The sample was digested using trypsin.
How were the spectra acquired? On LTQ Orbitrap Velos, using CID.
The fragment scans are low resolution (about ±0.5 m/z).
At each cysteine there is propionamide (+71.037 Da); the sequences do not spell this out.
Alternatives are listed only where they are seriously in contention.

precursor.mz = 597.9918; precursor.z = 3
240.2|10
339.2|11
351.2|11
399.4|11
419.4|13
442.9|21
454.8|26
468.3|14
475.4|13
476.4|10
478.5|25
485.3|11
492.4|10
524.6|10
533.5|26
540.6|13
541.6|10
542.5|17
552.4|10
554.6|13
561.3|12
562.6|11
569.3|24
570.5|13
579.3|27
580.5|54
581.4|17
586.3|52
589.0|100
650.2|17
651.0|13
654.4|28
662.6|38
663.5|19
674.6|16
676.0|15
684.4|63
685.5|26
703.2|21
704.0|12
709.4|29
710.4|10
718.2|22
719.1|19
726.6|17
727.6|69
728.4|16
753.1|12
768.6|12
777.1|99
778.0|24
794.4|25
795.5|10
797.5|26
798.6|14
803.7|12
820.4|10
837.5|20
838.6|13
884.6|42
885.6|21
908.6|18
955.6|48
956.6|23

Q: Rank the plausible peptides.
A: [Gln->pyro-Glu]-QKVEQLQASIDFFKK
ID confidence: 99%

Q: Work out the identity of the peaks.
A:
569.3 → y4
684.4 → y5
797.5 → y6
884.6 → y7
442.9 → y7++
955.6 → y8
478.5 → y8++
542.5 → y9++
662.6 → y11++
727.6 → y12++
777.1 → y13++
240.2 → b2
339.2 → b3
468.3 → b4
709.4 → b6
837.5 → b7
419.4 → b7++
908.6 → b8
454.8 → b8++
579.3 → b5-NH3
685.5 → y5 M+1
710.4 → b6 M+1
798.6 → y6 M+1
838.6 → b7 M+1
885.6 → y7 M+1
956.6 → y8 M+1

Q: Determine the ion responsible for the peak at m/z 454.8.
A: m/z 454.8 is assigned as b8++, that is, the first 8 residues (QKVEQLQA), charge 2+.

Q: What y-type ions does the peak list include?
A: y4, y5, y6, y7, y8, y9, y11, y12 and y13.